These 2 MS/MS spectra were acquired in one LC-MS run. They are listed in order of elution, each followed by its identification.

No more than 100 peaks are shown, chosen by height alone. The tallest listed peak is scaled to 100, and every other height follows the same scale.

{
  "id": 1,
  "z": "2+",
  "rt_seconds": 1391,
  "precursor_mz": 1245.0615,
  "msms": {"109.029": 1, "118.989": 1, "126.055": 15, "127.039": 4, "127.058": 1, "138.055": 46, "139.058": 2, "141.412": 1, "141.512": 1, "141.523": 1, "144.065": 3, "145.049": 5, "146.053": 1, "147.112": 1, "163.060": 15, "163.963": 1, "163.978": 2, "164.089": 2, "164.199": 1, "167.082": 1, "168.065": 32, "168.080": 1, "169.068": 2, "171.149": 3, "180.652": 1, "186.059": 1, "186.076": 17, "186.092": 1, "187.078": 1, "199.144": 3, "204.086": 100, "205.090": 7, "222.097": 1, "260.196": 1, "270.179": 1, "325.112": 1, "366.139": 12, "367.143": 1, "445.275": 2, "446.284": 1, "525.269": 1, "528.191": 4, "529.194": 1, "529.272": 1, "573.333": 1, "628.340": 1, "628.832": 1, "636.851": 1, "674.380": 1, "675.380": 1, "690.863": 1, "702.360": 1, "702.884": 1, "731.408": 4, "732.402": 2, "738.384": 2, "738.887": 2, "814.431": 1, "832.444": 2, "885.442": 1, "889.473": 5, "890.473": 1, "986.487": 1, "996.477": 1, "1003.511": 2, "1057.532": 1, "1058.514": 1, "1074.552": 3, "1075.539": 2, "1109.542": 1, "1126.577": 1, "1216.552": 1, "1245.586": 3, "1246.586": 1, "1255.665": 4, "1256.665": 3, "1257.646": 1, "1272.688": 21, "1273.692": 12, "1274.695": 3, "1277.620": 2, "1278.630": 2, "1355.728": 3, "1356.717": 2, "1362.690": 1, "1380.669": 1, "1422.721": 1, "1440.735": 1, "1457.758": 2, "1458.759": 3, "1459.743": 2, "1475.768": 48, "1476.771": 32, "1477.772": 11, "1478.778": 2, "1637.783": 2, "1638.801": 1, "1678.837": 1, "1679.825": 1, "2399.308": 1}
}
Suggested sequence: VVAN(HexNAc2Hex5)GTGTQGQLK [0.90]
Calculated mass: 2488.1062 Da
Protein: Beta-glucuronidase (GUSB, P08236)
Residues: 269-281
Peak identities:
* 138.055 = ox HexNAc fragment
* 139.058 = ox HexNAc fragment iso1
* 144.065 = ox HexNAc fragment
* 168.065 = ox HexNAc-2H2O
* 169.068 = ox HexNAc-2H2O iso1
* 171.149 = a2
* 186.076 = ox HexNAc-H2O
* 187.078 = ox HexNAc-H2O iso1
* 199.144 = b2
* 204.086 = ox HexNAc
* 205.090 = ox HexNAc iso1
* 260.196 = y2
* 366.139 = ox HexHexNAc
* 367.143 = ox HexHexNAc iso1
* 445.275 = y4
* 528.191 = ox Hex2HexNAc
* 529.194 = ox Hex2HexNAc iso1
* 573.333 = y5
* 636.851 = Y0 2+
* 674.380 = y6
* 675.380 = y6 iso1
* 731.408 = y7
* 738.384 = Y1 2+
* 738.887 = Y1 2+ iso1
* 832.444 = y8
* 889.473 = y9
* 890.473 = y9 iso1
* 986.487 = y10-NH3
* 996.477 = b11-NH3
* 1003.511 = y10
* 1057.532 = y11-NH3
* 1074.552 = y11
* 1272.688 = Y0
* 1273.692 = Y0 iso1
* 1274.695 = Y0 iso2
* 1475.768 = Y1
* 1476.771 = Y1 iso1
* 1477.772 = Y1 iso2
* 1478.778 = Y1 iso3
* 1678.837 = Y2

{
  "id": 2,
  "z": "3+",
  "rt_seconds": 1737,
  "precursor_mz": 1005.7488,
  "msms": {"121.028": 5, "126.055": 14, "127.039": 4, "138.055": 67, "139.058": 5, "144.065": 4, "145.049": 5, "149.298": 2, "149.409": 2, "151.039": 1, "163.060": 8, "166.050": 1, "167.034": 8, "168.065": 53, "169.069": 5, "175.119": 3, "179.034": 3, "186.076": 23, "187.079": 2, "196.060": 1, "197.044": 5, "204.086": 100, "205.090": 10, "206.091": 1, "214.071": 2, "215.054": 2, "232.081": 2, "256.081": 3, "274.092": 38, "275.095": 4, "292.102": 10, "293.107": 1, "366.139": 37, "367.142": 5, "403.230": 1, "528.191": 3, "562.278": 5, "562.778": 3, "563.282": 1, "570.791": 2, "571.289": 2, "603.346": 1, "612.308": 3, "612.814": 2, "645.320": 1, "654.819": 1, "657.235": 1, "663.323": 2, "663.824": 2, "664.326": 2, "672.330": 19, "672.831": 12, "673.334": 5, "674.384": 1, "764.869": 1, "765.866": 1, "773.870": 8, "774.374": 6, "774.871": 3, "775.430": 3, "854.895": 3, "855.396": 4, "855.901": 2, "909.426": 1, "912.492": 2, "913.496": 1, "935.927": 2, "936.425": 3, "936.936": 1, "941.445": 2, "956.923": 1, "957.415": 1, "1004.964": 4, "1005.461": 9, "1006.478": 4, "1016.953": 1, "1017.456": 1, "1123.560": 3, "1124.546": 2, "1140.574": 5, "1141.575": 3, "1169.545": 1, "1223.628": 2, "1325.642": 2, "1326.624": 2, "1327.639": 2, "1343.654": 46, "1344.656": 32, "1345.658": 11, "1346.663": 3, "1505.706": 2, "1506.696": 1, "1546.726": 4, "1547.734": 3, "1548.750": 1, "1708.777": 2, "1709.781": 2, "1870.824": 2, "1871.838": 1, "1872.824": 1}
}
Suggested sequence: NN(HexNAc3Hex6NeuAc1)HTASILDR selected as M+2 [0.90]
Calculated mass: 3012.2188 Da
Protein: CD63 antigen (CD63, P08962)
Residues: 129-138
Peak identities:
* 138.055 = ox HexNAc fragment
* 139.058 = ox HexNAc fragment iso1
* 144.065 = ox HexNAc fragment
* 168.065 = ox HexNAc-2H2O
* 169.069 = ox HexNAc-2H2O iso1
* 175.119 = y1
* 186.076 = ox HexNAc-H2O
* 187.079 = ox HexNAc-H2O iso1
* 204.086 = ox HexNAc
* 205.090 = ox HexNAc iso1
* 206.091 = ox HexNAc iso2
* 274.092 = ox NeuAc-H2O
* 275.095 = ox NeuAc-H2O iso1
* 292.102 = ox NeuAc
* 293.107 = ox NeuAc iso1
* 366.139 = ox HexHexNAc
* 367.142 = ox HexHexNAc iso1
* 403.230 = y3
* 528.191 = ox Hex2HexNAc
* 570.791 = Y0 2+
* 571.289 = Y0 2+ iso1
* 603.346 = y5
* 657.235 = ox HexHexNAcNeuAc
* 672.330 = Y1 2+
* 672.831 = Y1 2+ iso1
* 673.334 = Y1 2+ iso2
* 674.384 = y6
* 773.870 = Y2 2+
* 774.374 = Y2 2+ iso1
* 774.871 = Y2 2+ iso2
* 775.430 = y7
* 854.895 = Y3 2+
* 855.396 = Y3 2+ iso1
* 855.901 = Y3 2+ iso2
* 912.492 = y8
* 913.496 = y8 iso1
* 935.927 = Y4 2+
* 936.425 = Y4 2+ iso1
* 1140.574 = Y0
* 1141.575 = Y0 iso1
* 1343.654 = Y1
* 1344.656 = Y1 iso1
* 1345.658 = Y1 iso2
* 1346.663 = Y1 iso3
* 1546.726 = Y2
* 1547.734 = Y2 iso1
* 1548.750 = Y2 iso2
* 1708.777 = Y3
* 1709.781 = Y3 iso1

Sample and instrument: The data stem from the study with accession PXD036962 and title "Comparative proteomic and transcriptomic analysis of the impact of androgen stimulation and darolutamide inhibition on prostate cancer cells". The sample comes from Homo sapiens. Sample details: strain: VCaP; material: prostate cancer cell line. Proteins were digested with trypsin. Mass spectrometer: Q Exactive Plus. Fragmentation method: HCD.